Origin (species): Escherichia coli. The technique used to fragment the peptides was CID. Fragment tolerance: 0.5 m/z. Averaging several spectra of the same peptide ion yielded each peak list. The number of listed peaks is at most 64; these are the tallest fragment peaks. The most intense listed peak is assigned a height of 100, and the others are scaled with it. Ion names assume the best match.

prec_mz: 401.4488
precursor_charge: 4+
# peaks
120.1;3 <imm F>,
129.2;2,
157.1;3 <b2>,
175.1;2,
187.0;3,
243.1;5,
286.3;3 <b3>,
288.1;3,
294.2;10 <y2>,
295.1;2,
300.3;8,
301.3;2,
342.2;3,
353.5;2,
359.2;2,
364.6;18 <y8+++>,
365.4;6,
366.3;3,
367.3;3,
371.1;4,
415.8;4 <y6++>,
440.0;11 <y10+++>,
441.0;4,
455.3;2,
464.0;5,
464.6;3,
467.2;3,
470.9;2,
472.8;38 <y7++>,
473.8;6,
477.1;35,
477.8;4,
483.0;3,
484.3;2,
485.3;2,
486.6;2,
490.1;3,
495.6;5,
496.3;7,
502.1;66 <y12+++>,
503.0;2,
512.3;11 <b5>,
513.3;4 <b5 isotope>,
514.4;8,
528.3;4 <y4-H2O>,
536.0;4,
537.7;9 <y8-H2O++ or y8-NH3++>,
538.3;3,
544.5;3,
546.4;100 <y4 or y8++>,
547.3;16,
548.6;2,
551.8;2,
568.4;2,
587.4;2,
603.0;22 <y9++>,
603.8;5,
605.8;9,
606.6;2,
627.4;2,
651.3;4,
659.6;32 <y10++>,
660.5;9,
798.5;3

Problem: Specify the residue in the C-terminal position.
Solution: Lysine (K)

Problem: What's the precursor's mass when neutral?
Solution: Applying (m/z − 1.00728) × 4 yields 1601.766 Da.

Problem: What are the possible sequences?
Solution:
- VGELLFNM(+15.99)HHDFK - very strong

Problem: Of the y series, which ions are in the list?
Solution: y2, y6, y7, y8, y9, y10 and y12.

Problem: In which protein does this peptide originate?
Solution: Carboxy-S-adenosyl-L-methionine synthase (cmoA, P76290), residues 173 to 185.

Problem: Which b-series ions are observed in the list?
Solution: b2, b3 and b5.